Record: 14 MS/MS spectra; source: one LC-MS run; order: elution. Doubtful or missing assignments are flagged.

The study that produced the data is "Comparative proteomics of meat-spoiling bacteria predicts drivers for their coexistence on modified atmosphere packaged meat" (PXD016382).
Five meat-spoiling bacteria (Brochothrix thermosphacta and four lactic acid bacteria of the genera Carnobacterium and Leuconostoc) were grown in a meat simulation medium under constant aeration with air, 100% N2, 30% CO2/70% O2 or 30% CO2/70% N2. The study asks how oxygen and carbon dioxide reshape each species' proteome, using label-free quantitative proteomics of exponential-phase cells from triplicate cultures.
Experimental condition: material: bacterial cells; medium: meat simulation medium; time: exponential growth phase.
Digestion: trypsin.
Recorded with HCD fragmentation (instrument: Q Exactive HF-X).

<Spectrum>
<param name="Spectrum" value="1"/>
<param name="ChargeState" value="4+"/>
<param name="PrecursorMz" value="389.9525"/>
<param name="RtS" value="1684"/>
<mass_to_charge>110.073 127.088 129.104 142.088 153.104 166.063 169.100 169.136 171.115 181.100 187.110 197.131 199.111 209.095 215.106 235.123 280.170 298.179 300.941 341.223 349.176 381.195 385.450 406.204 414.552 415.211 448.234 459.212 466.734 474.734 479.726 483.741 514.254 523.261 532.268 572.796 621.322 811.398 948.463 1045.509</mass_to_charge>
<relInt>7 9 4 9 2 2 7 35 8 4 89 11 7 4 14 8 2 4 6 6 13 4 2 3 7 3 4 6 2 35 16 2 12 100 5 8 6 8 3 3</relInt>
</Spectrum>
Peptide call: DVTPVPHN(-nh3)GC(cam)RPPK (prob. 65%)
Peaks accounted for:
341.223 y3
171.115 y3++
811.398 y7
406.204 y7++
948.463 y8
474.734 y8++
1045.509 y9
523.261 y9++
349.176 y9+++
572.796 y10++
621.322 y11++
414.552 y11+++
448.234 y12+++
215.106 b2
129.104 y1-H2O
187.110 a2
385.450 parent-H2O++++
169.136 int(PV-CO)
181.100 int(TP-H2O)
197.131 int(PV)
199.111 int(TP)
235.123 int(PH)
280.170 int(VTP-H2O)
298.179 int(VTP)
110.073 immonium H

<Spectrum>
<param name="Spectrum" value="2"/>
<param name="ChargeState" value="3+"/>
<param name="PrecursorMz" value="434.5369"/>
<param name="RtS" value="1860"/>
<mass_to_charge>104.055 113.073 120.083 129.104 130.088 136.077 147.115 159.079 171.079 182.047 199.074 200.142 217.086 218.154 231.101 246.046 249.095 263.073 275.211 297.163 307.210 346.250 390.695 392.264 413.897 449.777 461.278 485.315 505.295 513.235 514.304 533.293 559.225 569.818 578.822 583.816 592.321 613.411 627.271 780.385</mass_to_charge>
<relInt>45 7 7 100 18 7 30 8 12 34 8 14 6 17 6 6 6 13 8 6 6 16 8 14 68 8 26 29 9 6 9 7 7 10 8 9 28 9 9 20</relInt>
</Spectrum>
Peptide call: DM(ox)TGVGMMDAKK at M+2 (prob. 99%)
Intensity explained: 50% | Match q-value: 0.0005
Peaks accounted for:
147.115 y1
275.211 y2
346.250 y3
461.278 y4
592.321 y5
780.385 y7
390.695 y7++
263.073 b2
129.104 y1-H2O
130.088 y1-NH3
199.074 b2-CH4SO
513.235 b6-CH4SO
559.225 b6-H2O
104.055 immonium M

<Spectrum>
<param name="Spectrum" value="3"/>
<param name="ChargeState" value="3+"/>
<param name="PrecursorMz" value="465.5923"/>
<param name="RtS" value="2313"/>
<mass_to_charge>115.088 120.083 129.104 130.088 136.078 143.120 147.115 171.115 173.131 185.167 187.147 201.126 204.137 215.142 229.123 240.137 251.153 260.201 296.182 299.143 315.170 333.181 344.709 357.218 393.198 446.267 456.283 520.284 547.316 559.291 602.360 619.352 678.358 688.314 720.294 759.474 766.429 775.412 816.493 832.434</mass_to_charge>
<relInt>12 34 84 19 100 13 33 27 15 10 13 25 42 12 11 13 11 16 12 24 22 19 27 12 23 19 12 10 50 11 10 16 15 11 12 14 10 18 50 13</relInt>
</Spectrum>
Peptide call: VEKVYPMTLEGK at M+1 (prob. 99%)
Intensity explained: 59% | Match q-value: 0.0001
Peaks accounted for:
147.115 y1
204.137 y2
333.181 y3
446.267 y4
547.316 y5
678.358 y6
775.412 y7
229.123 b2
357.218 b3
456.283 b4
619.352 b5
129.104 y1-H2O
130.088 y1-NH3
315.170 y3-H2O
201.126 a2
187.147 int(TL-CO)
215.142 int(TL)
520.284 int(EKVY)
136.078 immonium Y

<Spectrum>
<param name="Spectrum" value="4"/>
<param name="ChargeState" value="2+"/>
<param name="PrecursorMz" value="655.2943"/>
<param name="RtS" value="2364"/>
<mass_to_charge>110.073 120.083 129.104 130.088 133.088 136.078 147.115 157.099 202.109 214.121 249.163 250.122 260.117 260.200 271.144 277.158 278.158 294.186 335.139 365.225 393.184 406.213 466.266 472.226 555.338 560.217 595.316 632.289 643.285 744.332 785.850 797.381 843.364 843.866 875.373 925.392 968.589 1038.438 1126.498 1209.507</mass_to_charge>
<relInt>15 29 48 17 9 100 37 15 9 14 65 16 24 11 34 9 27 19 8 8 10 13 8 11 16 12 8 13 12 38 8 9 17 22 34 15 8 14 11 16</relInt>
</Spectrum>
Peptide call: VGNYMTSYDMK at M+1 (prob. 99%)
Intensity explained: 51% | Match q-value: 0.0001
Peaks accounted for:
147.115 y1
278.158 y2
393.184 y3
643.285 y5
744.332 y6
875.373 y7
1038.438 y8
1209.507 y10
157.099 b2
271.144 b3
130.088 y1-NH3
129.104 a2
335.139 int(GNY)
136.078 immonium Y

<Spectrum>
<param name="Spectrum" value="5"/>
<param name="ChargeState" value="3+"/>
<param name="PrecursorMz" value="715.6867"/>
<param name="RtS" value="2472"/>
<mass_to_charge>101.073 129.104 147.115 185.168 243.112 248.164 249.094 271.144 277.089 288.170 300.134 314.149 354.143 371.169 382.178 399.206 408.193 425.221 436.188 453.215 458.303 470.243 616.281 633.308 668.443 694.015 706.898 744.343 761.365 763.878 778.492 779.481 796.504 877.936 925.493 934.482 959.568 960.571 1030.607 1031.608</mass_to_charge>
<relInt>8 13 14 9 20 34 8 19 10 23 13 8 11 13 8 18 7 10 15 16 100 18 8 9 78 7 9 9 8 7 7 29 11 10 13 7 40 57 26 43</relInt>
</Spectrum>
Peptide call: M(ox)ELDLYDETGKVTTEQQK at M+1 (prob. 60%)
Peaks accounted for:
147.115 y1
763.878 y13++
877.936 y15++
934.482 y16++
277.089 b2
129.104 y1-H2O
249.094 a2
694.015 parent-CH4SO+++
101.073 immonium Q

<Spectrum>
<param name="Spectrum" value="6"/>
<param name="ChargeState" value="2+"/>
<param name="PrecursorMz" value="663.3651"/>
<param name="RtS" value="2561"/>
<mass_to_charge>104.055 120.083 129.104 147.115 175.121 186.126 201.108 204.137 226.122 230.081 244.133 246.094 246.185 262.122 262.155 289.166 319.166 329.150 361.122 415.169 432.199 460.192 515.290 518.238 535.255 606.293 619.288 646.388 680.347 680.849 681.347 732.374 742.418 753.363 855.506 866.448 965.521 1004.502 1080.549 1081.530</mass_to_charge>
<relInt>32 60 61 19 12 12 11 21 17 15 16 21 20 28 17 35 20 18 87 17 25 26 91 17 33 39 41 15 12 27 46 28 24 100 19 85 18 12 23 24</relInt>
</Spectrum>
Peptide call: LN(deam)NQLNIPVDGK (prob. 85%) / LNN(deam)QLNIPVDGK (prob. 10%)
Intensity explained: 22%
Peaks accounted for for the first candidate:
147.115 y1
204.137 y2
319.166 y3
515.290 y5
742.418 y7
855.506 y8
129.104 y1-H2O
186.126 y2-H2O
680.347 b6-H2O

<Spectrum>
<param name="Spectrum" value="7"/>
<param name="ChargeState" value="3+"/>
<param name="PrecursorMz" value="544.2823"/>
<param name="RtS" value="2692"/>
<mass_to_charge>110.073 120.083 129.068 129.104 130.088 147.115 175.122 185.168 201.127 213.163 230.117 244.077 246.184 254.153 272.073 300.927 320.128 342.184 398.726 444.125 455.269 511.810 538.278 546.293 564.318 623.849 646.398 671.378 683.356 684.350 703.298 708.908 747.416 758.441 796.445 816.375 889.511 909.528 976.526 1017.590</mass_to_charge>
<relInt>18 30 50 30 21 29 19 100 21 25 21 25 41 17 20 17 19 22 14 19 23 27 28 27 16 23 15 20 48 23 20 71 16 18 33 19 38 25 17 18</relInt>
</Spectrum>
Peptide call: QC(cam)DGFILLHNGEVK at M+1 (prob. 99%)
Intensity explained: 49% | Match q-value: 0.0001
Peaks accounted for:
147.115 y1
246.184 y2
546.293 y5
683.356 y6
342.184 y6++
796.445 y7
398.726 y7++
909.528 y8
455.269 y8++
511.810 y9++
671.378 y12++
129.104 y1-H2O
130.088 y1-NH3
272.073 b2-NH3
444.125 b4-NH3
703.298 b6-H2O
816.375 b7-H2O
538.278 parent-NH3+++
320.128 int(DGF)
110.073 immonium H
120.083 immonium F

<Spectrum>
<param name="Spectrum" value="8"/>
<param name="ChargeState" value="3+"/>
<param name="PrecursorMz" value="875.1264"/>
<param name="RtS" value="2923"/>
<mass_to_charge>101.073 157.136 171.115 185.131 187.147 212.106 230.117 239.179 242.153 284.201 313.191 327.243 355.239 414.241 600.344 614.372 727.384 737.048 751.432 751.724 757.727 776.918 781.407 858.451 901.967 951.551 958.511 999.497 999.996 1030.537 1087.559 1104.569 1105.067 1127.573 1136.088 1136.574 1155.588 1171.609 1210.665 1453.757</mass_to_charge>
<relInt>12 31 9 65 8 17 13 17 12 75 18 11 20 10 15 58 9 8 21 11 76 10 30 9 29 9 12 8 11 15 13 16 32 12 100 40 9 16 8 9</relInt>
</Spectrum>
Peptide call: AIQTPIYGDEIQQAHQDLPENLK at M+2 (prob. 60%)
Peaks accounted for:
600.344 y5
999.497 y17++
1104.569 y19++
185.131 b2
313.191 b3
414.241 b4
157.136 a2
101.073 immonium Q
999.996 y17++ M+1
1105.067 y19++ M+1

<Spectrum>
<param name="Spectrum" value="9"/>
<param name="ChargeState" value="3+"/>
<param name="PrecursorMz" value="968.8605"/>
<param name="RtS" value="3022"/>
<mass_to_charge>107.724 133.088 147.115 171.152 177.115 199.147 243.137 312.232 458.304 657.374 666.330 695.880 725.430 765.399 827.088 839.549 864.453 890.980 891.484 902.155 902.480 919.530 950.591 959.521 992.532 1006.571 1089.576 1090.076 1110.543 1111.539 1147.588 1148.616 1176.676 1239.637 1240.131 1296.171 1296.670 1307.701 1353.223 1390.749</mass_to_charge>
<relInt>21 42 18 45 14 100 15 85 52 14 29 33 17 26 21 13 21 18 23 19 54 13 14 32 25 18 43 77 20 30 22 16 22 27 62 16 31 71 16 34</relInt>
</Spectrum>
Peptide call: VVILGQDPYHGPNQAHGLSFSVQPTIK at M+2 (prob. 90%)
Intensity explained: 58% | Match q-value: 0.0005
Peaks accounted for:
147.115 y1
458.304 y4
919.530 y8
1006.571 y9
1176.676 y11
657.374 y12++
890.980 y17++
959.521 y18++
1089.576 y20++
1239.637 y23++
1296.171 y24++
864.453 y24+++
199.147 b2
312.232 b3
725.430 b7
171.152 a2
891.484 y17++ M+1
1090.076 y20++ M+1
1240.131 y23++ M+1
1296.670 y24++ M+1

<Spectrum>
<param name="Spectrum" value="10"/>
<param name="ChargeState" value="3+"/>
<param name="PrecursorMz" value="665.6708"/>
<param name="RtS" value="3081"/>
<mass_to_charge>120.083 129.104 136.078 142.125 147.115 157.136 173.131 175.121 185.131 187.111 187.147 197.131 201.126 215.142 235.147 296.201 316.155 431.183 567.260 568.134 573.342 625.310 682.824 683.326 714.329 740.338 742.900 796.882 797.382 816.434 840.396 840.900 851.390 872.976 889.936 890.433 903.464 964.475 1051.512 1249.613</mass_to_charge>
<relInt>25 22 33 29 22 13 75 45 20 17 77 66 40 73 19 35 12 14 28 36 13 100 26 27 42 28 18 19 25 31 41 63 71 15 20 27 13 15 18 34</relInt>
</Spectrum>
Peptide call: ITVSLDDPTSIHFYNDR at M+2 (prob. 99%)
Intensity explained: 81% | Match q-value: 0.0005
Peaks accounted for:
175.121 y1
567.260 y4
714.329 y5
851.390 y6
964.475 y7
1051.512 y8
1249.613 y10
625.310 y10++
682.824 y11++
740.338 y12++
796.882 y13++
840.396 y14++
889.936 y15++
215.142 b2
197.131 b2-H2O
296.201 b3-H2O
187.147 a2
173.131 int(TV-CO)
187.111 int(VS)
201.126 int(TV)
316.155 int(SLD)
431.183 int(SLDD)
120.083 immonium F
136.078 immonium Y
683.326 y11++ M+1
797.382 y13++ M+1
840.900 y14++ M+1
890.433 y15++ M+1

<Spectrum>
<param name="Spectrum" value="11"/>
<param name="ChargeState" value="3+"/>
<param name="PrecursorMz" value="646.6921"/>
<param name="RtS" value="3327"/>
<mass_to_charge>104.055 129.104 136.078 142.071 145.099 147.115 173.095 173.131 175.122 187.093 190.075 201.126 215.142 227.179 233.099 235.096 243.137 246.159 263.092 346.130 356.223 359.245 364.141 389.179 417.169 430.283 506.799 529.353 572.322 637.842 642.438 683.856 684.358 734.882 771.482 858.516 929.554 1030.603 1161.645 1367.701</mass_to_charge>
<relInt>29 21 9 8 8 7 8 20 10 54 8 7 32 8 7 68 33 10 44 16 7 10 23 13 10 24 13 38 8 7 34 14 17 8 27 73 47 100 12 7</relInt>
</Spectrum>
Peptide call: IELLTPYQINMDMVKK at M+2 (prob. 30%)
Peaks accounted for:
147.115 y1
683.856 y11++
243.137 b2
356.223 b3
215.142 a2
104.055 immonium M
136.078 immonium Y
684.358 y11++ M+1

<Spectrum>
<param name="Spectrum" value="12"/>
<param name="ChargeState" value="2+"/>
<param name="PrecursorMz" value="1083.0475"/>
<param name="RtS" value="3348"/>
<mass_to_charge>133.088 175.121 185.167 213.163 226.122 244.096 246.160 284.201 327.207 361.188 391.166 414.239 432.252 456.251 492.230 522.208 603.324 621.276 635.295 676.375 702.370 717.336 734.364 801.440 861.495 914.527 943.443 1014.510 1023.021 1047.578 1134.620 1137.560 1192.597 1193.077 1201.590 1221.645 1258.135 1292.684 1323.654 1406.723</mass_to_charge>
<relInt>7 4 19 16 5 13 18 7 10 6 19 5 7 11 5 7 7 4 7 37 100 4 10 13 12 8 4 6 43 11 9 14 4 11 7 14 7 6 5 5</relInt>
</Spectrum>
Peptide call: VLAANC(cam)ENASGYLVPIMDAR at M+1 (prob. 99%)
Intensity explained: 49% | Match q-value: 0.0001
Peaks accounted for:
175.121 y1
246.160 y2
361.188 y3
492.230 y4
702.370 y6
801.440 y7
914.527 y8
1134.620 y10
1221.645 y11
1292.684 y12
1406.723 y13
213.163 b2
284.201 b3
943.443 b9
185.167 a2
244.096 int(EN)

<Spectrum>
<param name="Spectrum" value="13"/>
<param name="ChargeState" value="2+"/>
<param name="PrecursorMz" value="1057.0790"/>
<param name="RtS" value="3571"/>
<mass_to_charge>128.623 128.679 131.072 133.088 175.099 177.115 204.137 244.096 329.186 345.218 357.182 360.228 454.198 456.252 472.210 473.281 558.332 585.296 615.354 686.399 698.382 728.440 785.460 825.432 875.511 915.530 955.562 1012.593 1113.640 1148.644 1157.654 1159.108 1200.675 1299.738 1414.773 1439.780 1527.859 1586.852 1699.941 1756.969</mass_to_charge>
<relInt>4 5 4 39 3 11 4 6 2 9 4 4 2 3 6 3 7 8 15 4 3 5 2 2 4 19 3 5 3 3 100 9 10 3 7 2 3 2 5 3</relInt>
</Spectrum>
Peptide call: DAGIDLIDVSTGGLVNVQPTK at M+1 (prob. 99%)
Intensity explained: 25% | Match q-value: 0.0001
Peaks accounted for:
345.218 y3
473.281 y4
686.399 y6
785.460 y7
955.562 y9
1012.593 y10
1113.640 y11
1200.675 y12
1299.738 y13
1414.773 y14
1527.859 y15
244.096 b3
357.182 b4
472.210 b5
585.296 b6
698.382 b7
456.252 y4-NH3
454.198 b5-H2O
329.186 a4

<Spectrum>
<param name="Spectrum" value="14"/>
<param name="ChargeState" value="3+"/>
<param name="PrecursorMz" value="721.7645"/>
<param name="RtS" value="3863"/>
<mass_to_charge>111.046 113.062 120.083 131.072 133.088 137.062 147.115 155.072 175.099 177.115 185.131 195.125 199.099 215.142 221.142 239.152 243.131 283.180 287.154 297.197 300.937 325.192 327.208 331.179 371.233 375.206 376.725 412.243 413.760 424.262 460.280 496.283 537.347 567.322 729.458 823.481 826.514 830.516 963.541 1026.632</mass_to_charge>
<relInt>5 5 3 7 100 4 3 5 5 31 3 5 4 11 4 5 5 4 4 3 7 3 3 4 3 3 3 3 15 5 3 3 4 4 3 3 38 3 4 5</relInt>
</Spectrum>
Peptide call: ELPGGIVLTGGAASLPGVIELAK at M+1 (prob. 90%)
Intensity explained: 31% | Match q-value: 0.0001
Peaks accounted for:
147.115 y1
460.280 y4
729.458 y7
826.514 y8
413.760 y8++
1026.632 y10
567.322 b6
215.142 a2
325.192 int(LPGG)
327.208 int(GGIV)
371.233 int(VLTG)
424.262 int(PGGIV)
496.283 int(PGVIE)
537.347 int(PGGIVL)